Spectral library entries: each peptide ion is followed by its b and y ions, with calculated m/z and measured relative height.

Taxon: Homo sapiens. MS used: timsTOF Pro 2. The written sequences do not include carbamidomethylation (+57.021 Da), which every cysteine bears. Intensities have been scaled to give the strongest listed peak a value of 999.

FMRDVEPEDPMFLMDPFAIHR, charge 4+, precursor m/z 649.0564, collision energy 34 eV
312.178	851	y2
370.714	425	y6++
435.217	208	b3
493.747	999	y8++
496.299	969	y4
550.289	959	y9++
623.824	613	y10++
643.367	425	y5
649.313	346	b5
740.420	761	y6
778.355	554	b6
855.447	890	y7
875.408	692	b7
986.488	415	y8
1004.451	188	b8
1022.487	514	y17++
1049.460	722	b17++
1099.572	386	y9
1119.478	603	b9
1347.571	376	b11

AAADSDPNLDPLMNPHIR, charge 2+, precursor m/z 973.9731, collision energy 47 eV
416.178	118	b5
531.205	657	b6
636.358	815	y5
767.398	618	y6
855.384	999	b9
970.411	421	b10
977.535	749	y8
1092.562	683	y9
1416.742	644	y12
1425.631	710	b14

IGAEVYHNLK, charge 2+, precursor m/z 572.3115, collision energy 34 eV
242.150	196	b3
260.197	59	y2
371.193	315	b4
374.240	404	y3
470.261	120	b5
511.299	663	y4
633.324	33	b6
674.362	999	y5
770.383	57	b7
773.430	740	y6
884.426	153	b8
902.473	403	y7
973.510	402	y8
997.510	102	b9
1030.532	880	y9

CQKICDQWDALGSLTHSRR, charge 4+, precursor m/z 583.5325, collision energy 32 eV
289.096	41	b2
345.657	153	b5++
385.225	167	y6++
403.170	153	b6++
417.191	71	b3
418.252	137	y3
428.741	124	y7++
457.252	350	y8++
467.199	71	b7++
513.794	395	y9++
530.276	176	b4
549.312	284	y10++
555.311	106	y4
560.239	115	b8++
606.826	999	y11++
617.753	185	b9++
653.271	143	b10++
656.359	133	y5
690.306	141	b5
699.865	454	y12++
763.895	191	y13++
769.443	134	y6
805.333	147	b6
821.408	102	y14++
856.475	92	y7
901.424	121	y15++
913.496	111	y8
933.392	188	b7
957.966	84	y16++
1212.644	16	y11

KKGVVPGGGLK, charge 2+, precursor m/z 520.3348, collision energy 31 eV
260.197	516	y2
317.218	777	y3
431.261	611	y5
512.355	531	b5
528.314	991	y6
627.382	587	y7
666.430	476	b7
726.451	420	y8
780.473	611	b9
783.472	999	y9
893.557	602	b10
911.567	396	y10

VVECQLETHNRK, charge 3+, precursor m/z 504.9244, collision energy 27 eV
417.257	541	y3
554.316	196	y4
593.293	681	y9++
657.815	999	y10++
707.349	728	y11++
729.360	84	b6
897.490	486	y7
1025.549	196	y8

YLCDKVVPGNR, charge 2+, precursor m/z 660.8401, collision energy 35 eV
277.155	516	b2
437.185	717	b3
443.236	717	y4
542.305	983	y5
552.212	508	b4
641.373	628	y6
680.307	395	b5
769.468	781	y7
779.376	604	b6
878.444	322	b7
884.495	999	y8
1044.526	354	y9
1146.561	411	b10

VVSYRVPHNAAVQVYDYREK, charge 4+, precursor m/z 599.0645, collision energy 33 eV
276.155	203	y2
298.164	603	y4++
437.209	273	y6++
469.764	273	b8++
526.785	928	b9++
562.304	396	b10++
595.320	495	y4
597.823	867	b11++
600.306	382	y9++
605.341	160	b5
647.357	693	b12++
671.344	288	y11++
704.409	217	b6
710.347	655	y5
711.386	344	b13++
728.365	382	y12++
845.421	410	y14++
873.410	999	y6
899.965	250	b16++
938.521	189	b8
972.479	594	y7
1100.537	537	y8
1123.601	174	b10
1199.605	165	y9
1270.643	189	y10
1592.782	113	y13

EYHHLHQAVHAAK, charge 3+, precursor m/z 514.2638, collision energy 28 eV
430.172	761	b3
596.352	440	y6
624.839	999	y11++
662.321	619	b11++
680.315	892	b5
724.410	642	y7
861.469	535	y8
974.553	678	y9

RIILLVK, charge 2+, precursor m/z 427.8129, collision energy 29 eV
246.181	261	y2
270.192	97	b2
359.265	75	y3
383.277	194	b3
472.349	39	y4
496.361	480	b4
609.445	999	b5
698.517	111	y6
708.513	530	b6

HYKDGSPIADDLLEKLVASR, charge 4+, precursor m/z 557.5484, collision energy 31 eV
333.188	887	y3
337.221	705	y6++
393.182	782	b7++
429.224	363	b3
432.257	852	y4
449.725	699	b8++
514.827	734	y9++
542.757	734	b10++
544.251	559	b4
545.341	461	y5
572.340	629	y10++
600.270	678	b11++
601.273	797	b5
656.812	559	b12++
665.372	999	y12++
673.436	776	y6
688.305	601	b6
713.354	531	b13++
721.914	377	y13++
770.441	713	y14++
802.478	342	y7
898.442	524	b8
898.465	622	b16++
915.562	230	y8
1028.646	608	y9
1143.673	230	y10
1199.533	580	b11
1258.700	300	y11
1329.737	217	y12